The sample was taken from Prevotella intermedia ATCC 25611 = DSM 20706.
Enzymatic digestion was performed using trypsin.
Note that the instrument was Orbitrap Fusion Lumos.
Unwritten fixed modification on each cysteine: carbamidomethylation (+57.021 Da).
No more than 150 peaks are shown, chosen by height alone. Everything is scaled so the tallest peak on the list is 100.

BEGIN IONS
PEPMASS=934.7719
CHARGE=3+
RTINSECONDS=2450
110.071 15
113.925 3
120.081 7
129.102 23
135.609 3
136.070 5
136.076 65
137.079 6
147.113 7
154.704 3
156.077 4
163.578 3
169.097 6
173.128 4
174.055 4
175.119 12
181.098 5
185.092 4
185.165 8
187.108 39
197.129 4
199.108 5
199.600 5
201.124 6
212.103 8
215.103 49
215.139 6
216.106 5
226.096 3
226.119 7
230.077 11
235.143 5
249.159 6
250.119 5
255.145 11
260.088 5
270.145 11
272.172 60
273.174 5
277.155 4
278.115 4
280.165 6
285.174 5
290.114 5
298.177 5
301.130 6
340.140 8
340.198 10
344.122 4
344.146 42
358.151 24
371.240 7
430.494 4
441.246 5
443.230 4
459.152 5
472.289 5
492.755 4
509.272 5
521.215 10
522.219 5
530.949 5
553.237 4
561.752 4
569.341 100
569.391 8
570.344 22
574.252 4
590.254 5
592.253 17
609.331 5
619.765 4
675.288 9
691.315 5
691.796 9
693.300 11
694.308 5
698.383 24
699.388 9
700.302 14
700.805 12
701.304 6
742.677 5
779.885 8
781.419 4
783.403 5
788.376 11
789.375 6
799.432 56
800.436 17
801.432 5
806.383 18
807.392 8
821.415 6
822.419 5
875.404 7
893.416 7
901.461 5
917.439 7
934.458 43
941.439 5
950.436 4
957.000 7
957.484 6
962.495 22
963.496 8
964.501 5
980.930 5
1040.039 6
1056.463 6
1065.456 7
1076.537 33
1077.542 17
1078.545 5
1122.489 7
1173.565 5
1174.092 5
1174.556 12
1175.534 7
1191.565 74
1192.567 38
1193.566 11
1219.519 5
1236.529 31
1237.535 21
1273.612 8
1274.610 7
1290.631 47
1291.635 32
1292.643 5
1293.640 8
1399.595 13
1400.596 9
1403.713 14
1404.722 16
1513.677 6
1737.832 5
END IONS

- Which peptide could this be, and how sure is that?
  GYHYATLSDGGNYLVDNYTEPTVPR
Posterior probability: 99%
Alternatives: -

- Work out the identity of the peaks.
  y1 (175.119); y2 (272.172); y3 (371.240); y4 (472.289); y5 (569.341); y5++ (285.174); y6 (698.383); y7 (799.432); y8 (962.495); y9 (1076.537); y10 (1191.565); y11 (1290.631); y12 (1403.713); y15 (1737.832); b3 (358.151); b4 (521.215); b5 (592.253); b6 (693.300); b7 (806.383); b8 (893.416); b10 (1065.456); b11 (1122.489); b11++ (561.752); b12 (1236.529); b13 (1399.595); b13++ (700.302); y2-NH3 (255.145); y7-H2O (781.419); y10-H2O (1173.565); y11-NH3 (1273.612); b3-H2O (340.140); b6-H2O (675.288); b7-H2O (788.376); b8-H2O (875.404); internal-LS-CO (173.128); internal-PT-H2O (181.098); internal-VD-CO (187.108); internal-VP (197.129); internal-PT (199.108); internal-LS (201.124); internal-VD (215.103); internal-TL (215.139); internal-DN (230.077); internal-YL-CO (249.159); internal-NY-CO (250.119); internal-SDG (260.088); internal-YL (277.155); internal-NY (278.115); internal-PTV-H2O (280.165); internal-PTV (298.177); internal-YH (301.130); internal-DGGN (344.122); imm H (110.071); imm Y (136.076); imm Y M+1 (137.079); internal-VD M+1 (216.106); y2 M+1 (273.174); b4 M+1 (522.219); y5 M+1 (570.344); b6 M+1 (694.308); y6 M+1 (699.388); b13++ M+1 (700.805); b13++ M+2 (701.304); b7-H2O M+1 (789.375); y7 M+1 (800.436); y7 M+2 (801.432); b7 M+1 (807.392); y8 M+1 (963.496); y8 M+2 (964.501); y9 M+1 (1077.542); y9 M+2 (1078.545); y10 M+1 (1192.567); y10 M+2 (1193.566); b12 M+1 (1237.535); y11-NH3 M+1 (1274.610); y11 M+1 (1291.635); y11 M+2 (1292.643); y11 M+3 (1293.640); b13 M+1 (1400.596); y12 M+1 (1404.722)

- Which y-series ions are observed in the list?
  y1, y2, y3, y4, y5, y6, y7, y8, y9, y10, y11, y12 and y15.

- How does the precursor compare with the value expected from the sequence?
  Calculated m/z 934.7717 implies an error of +0.2 ppm.

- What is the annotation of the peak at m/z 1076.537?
  m/z 1076.537 is labelled y9, which refers to the last 9 residues (NYTEPTVPR), charge 1+.